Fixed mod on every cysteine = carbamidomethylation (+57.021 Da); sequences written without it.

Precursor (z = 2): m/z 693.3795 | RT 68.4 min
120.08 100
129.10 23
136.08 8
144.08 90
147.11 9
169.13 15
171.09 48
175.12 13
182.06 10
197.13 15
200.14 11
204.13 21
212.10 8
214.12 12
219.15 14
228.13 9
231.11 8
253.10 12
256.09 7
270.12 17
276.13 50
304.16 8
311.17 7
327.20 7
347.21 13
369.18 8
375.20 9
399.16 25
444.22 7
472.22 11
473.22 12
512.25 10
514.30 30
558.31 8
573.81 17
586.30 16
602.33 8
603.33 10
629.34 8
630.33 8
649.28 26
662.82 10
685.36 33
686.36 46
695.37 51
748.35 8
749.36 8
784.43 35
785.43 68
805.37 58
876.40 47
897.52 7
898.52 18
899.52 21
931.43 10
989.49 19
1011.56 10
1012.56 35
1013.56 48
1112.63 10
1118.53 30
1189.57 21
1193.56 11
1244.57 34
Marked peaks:
147.11	y1
204.13	y2
514.30	y5
685.36	y7
784.43	y8
897.52	y9
1011.56	y10
276.13	b3
375.20	b4
602.33	b6
129.10	y1-H2O
472.22	b5-NH3
347.21	a4
304.16	int GFV
311.17	int PNV
327.20	int VNI
120.08	imm(F)
Best hit: AGFVNIVGNPNVGK (secure)
Formula: C62H100N18O18
Calculated mass: 1384.7463 Da
Error: -1.3 ppm
Bond coverage: 8 of 13
Stretches of unproven order: A1-F3, G8-N9, P10-V12

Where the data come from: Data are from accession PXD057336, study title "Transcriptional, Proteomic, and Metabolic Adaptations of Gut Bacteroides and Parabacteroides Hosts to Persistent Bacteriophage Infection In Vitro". The protease here was trypsin. Spectra were acquired by HCD fragmentation; the instrument was Orbitrap Exploris 480.